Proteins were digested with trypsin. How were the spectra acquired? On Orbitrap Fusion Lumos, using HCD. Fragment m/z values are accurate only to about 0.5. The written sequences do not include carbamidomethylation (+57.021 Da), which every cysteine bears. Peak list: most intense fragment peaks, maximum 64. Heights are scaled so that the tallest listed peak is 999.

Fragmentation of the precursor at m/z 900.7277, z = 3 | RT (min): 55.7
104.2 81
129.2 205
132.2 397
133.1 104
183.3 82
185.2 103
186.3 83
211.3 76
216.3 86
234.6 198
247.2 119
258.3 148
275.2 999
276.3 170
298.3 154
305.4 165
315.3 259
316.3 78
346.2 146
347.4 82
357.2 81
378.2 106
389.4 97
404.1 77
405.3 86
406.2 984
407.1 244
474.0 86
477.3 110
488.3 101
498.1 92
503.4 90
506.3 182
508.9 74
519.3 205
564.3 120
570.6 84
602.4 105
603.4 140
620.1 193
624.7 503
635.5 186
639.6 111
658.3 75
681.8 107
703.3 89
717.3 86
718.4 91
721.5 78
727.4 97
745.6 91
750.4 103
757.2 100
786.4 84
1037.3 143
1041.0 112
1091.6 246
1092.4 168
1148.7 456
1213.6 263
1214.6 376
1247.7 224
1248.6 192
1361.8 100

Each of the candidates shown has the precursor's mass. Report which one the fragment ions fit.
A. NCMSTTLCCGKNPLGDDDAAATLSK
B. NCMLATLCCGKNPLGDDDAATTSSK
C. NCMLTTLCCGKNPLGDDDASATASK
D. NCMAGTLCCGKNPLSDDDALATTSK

The answer is NCMLTTLCCGKNPLGDDDASATASK, option C.

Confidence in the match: 0.99
Labelled peaks: b2 at 275.2 | y4 or b3 at 406.2 | y13++ at 624.7 | y23++ at 1213.6 | y21++ at 1091.6 | y13 at 1247.7 | b4 at 519.3 | y1-H2O at 129.2 | y13 13C at 1248.6 | y7 at 635.5 | y3 at 305.4 | y11 at 1037.3 | b5-NH3 at 603.4 | y6 at 564.3 | a2 at 247.2 | y20++ at 1041.0 | y5 at 477.3 | a3 at 378.2 | b5-H2O at 602.4 | y8 at 750.4 | y14 at 1361.8 | y4-NH3 or b3-NH3 at 389.4 | b12++ at 727.4 | b12-H2O++ at 718.4 | y15++ at 745.6 | b6-H2O at 703.3 | y2-H2O at 216.3 | Imm-M at 104.2 | b6 at 721.5